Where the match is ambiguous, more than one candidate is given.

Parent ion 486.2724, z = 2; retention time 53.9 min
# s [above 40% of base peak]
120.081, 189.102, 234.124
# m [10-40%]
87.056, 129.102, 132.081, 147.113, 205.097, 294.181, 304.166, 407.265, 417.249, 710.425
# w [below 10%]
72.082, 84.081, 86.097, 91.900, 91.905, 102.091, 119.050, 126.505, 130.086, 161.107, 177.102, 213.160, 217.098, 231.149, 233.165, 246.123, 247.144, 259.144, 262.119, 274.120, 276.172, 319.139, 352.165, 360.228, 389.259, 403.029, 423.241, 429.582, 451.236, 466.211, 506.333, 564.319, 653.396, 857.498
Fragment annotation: imm. V 72.082, imm. K-NH3 84.081, imm. L/I 86.097, a1 87.056, imm. F 120.081, y1-H2O 129.102, y1-NH3 130.086, y1 147.113, int(FG-CO) 177.102, int(FG) 205.097, int(VL) 213.160, a2 234.124, int(FV) 247.144, b2 262.119, y2-H2O 276.172, y2 294.181, int(GFV) 304.166, b3 319.139, int(FGF) 352.165, int(FVL) 360.228, y3 407.265, int(GFVL) 417.249, int(FGFV) 451.236, b4 466.211, y4 506.333, y5 653.396, y6 710.425, y7 857.498
Ranked matches:
1. [Carbamidomethyl]-GFGFVLFK: strong
Modified residues: carbamidomethylation on the N-terminus | Formula: C50H70N10O10 | Calculated mass: 970.5276 Da | Neutral mass: 970.530 Da | Stretches of unproven order: none

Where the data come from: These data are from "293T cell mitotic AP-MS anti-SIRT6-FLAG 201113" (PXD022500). Organism: Homo sapiens. Paclitaxel-arrested 293T cells lysed, anti-FLAG immunoprecipitation, SDS-PAGE, in-gel tryptic digestion; nano-LC C18 120 min gradient, Q Exactive HF-X DDA, ion trap CID MS/MS; Sequest HT/Proteome Discoverer and SAINT scoring. Sample details: strain: HEK293T; material: cells; treatment: paclitaxel (mitotic arrest); time: mitosis; medium: DMEM with 10% fetal bovine serum; extract: anti-FLAG immunoprecipitation, in-gel digest. Protein digestion was performed with trypsin. Peptide fragmentation: HCD.